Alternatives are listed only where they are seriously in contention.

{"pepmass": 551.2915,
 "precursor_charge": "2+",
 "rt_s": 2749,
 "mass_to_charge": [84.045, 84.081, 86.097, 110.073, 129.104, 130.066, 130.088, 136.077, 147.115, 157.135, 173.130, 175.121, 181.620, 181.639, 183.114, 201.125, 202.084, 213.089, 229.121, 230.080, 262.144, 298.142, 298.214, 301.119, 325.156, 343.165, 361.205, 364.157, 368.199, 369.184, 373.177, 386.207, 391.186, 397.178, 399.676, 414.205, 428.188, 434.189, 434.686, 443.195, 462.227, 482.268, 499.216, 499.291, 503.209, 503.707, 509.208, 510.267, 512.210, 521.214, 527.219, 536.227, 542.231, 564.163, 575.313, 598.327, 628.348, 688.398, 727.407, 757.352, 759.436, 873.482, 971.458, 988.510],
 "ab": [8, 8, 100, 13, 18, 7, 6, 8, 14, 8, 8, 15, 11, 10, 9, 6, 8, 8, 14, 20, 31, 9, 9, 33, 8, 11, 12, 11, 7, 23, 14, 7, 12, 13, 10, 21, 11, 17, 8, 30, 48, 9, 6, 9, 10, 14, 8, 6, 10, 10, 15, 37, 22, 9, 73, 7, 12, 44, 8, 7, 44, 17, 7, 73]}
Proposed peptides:
- LN[Deamidated]NAILAEDK (99%)
Chemical formula: C47H80N12O18 | Explained intensity: 59% | Backbone bonds with an ion: 9 of 9 | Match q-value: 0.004 | Precursor neutral mass: 1100.568 Da
Matched peaks:
147.115,y1 +K
262.144,y2 +D
391.186,y3 +E
462.227,y4 +A
575.313,y5 +L
688.398,y6 +I
759.436,y7 +A
873.482,y8 +N
988.510,y9 +N[Deamidated]
229.121,b2 +LN[Deamidated]
343.165,b3 +N
414.205,b4 +A
129.104,y1-H2O
130.088,y1-NH3
373.177,y3-H2O
325.156,b3-H2O
397.178,b4-NH3
510.267,b5-NH3
201.125,a2
386.207,a4
202.084,internal N[Deamidated]N-CO
230.080,internal N[Deamidated]N
301.119,internal N[Deamidated]NA
84.045,imm(E-H2O)
84.081,imm(K-NH3)
86.097,imm(L/I)

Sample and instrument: Derived from Arabidopsis thaliana. The sample: genotype: DCS3 overexpression (HA tag); treatment: immunoprecipitation bait DCS3 (HA tag). The proteins were cleaved with trypsin. Peptides were fragmented with HCD and the spectra were recorded on Orbitrap Fusion.